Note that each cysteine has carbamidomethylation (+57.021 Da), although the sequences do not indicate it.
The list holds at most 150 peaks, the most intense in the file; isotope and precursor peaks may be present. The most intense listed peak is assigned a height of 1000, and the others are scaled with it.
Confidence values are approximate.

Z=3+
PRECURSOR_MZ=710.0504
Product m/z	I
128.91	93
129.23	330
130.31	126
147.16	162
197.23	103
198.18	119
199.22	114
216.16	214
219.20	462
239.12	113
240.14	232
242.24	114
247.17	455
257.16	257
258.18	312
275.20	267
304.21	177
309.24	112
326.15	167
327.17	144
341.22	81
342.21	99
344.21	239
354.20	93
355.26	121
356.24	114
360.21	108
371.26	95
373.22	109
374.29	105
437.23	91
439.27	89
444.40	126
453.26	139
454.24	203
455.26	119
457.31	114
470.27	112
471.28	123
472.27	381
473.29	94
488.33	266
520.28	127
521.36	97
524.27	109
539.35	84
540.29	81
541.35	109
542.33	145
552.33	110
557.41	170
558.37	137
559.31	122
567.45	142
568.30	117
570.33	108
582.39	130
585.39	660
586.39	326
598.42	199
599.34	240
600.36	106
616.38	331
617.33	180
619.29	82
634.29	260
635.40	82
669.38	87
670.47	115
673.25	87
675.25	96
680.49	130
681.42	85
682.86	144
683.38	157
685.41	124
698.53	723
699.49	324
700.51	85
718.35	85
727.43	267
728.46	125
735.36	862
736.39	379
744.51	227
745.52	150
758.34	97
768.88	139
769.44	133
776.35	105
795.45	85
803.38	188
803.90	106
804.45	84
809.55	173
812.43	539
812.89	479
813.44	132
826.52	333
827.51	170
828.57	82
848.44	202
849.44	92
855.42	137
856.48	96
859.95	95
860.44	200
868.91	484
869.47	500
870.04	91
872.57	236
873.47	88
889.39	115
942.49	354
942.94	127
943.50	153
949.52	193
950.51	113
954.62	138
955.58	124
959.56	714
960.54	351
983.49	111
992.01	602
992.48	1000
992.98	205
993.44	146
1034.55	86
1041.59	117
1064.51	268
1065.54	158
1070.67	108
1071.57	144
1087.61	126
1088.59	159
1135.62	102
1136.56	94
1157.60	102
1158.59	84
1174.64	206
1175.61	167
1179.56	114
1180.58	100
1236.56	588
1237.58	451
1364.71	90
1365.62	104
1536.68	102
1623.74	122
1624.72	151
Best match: KTEILLQQSQSQQQNVQK [99%]
Matched intensity: 33%
Backbone bonds with an ion: 13 of 17
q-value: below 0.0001
Protein match: Chromosome segregation ATPase-like protein (Tery_1497, Q115P0)
Ions assigned: 147.16 y1; 257.16 y2-H2O; 258.18 y2-NH3; 275.20 y2; 341.22 b3-H2O; 342.21 b3-NH3; 374.29 y3; 454.24 b4-H2O; 470.27 y4-H2O; 472.27 b4; 473.29 b4 isotope; 488.33 y4; 557.41 a5; 585.39 b5 or b10 2+; 599.34 y5-NH3; 600.36 y5-NH3 isotope; 616.38 y5; 670.47 a6; 680.49 b6-H2O; 698.53 b6; 699.49 b6 isotope; 727.43 y6-NH3; 728.46 y6-NH3 isotope; 744.51 y6; 826.52 b7; 827.51 b7 isotope; 855.42 y7-NH3; 856.48 y7-NH3 isotope; 872.57 y7; 873.47 y7 isotope; 942.49 y8-NH3; 954.62 b8; 959.56 y8; 960.54 y8 isotope; 992.01 b17 2+; 1041.59 b9; 1087.61 y9; 1174.64 y10; 1175.61 y10 isotope

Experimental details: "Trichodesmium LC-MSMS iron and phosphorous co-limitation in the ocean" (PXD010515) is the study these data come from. The sample analysed here came from Trichodesmium erythraeum IMS101. Sample conditions: strain: IMS101. Proteins were subjected to digestion with trypsin. The data come from Orbitrap Fusion. Fragments were measured at unit resolution, so match them within 0.5 m/z.